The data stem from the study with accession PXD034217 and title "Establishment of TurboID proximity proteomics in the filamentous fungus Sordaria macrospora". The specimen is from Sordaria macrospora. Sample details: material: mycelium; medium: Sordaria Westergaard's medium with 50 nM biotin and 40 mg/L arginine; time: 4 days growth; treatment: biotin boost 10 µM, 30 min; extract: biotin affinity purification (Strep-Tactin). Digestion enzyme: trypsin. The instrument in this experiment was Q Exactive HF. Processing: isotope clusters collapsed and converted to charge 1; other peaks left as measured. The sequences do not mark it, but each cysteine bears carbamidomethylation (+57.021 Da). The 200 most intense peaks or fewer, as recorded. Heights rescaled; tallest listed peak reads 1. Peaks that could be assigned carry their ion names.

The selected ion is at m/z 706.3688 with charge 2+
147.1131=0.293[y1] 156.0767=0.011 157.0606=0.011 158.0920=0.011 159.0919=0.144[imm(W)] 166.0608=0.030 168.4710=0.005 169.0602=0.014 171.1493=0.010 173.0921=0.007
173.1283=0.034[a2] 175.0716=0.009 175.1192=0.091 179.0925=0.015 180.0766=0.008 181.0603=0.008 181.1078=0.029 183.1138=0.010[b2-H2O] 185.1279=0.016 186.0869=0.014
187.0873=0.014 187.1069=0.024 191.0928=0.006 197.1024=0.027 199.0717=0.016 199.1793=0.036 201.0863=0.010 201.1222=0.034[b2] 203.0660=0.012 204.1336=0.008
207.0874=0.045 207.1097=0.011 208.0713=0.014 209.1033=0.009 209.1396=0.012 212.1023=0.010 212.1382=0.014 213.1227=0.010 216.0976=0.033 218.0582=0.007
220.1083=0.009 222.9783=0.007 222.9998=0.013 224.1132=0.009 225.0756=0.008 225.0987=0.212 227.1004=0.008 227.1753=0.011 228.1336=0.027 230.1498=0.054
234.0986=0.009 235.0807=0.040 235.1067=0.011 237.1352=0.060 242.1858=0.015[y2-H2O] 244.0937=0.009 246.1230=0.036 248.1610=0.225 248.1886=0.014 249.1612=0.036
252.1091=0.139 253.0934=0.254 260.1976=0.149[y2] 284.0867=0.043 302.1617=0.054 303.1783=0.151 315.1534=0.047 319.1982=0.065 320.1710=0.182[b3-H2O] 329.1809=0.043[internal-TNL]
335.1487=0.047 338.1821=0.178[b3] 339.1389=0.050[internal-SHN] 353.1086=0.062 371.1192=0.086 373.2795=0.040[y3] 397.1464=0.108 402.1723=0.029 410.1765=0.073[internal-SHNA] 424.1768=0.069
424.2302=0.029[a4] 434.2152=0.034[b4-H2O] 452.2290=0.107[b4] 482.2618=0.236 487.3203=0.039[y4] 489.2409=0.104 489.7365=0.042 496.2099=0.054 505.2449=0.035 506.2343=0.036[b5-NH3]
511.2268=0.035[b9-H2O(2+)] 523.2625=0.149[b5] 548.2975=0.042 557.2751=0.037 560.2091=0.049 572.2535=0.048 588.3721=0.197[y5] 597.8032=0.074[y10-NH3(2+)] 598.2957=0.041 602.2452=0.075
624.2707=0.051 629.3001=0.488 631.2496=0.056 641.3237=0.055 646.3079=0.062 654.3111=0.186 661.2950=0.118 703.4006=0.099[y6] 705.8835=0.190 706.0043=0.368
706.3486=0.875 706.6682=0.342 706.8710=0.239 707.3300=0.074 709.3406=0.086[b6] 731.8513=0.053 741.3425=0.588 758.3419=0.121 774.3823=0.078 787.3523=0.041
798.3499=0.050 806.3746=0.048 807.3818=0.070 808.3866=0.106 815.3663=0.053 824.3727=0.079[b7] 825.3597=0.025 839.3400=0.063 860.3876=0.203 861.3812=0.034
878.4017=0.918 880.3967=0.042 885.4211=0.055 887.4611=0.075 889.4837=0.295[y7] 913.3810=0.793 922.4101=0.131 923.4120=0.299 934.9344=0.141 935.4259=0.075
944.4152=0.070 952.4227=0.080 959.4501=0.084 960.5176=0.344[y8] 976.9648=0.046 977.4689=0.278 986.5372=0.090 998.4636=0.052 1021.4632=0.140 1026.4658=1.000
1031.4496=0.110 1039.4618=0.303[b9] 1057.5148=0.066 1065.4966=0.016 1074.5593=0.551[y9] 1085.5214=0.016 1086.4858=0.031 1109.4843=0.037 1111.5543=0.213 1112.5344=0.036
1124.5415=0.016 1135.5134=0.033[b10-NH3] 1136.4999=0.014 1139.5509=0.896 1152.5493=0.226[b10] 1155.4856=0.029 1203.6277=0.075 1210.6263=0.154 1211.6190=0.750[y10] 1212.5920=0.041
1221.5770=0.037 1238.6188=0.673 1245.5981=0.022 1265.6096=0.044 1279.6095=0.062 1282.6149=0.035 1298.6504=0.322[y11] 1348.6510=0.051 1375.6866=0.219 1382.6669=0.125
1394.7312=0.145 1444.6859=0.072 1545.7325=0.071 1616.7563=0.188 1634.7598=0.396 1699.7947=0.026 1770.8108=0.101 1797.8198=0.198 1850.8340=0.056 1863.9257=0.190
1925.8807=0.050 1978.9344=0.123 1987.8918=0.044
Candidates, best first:
* ISHNAWDTNLIK 0.99
Modifications: none
Precursor mass error: -1.8 ppm
Explained intensity: 23%
Source protein: Coronin (SMACR_02227, A0A8S8ZN49)
Residues: 30-41
Protein's organism: Sordaria macrospora
Measured neutral mass: 1410.723 Da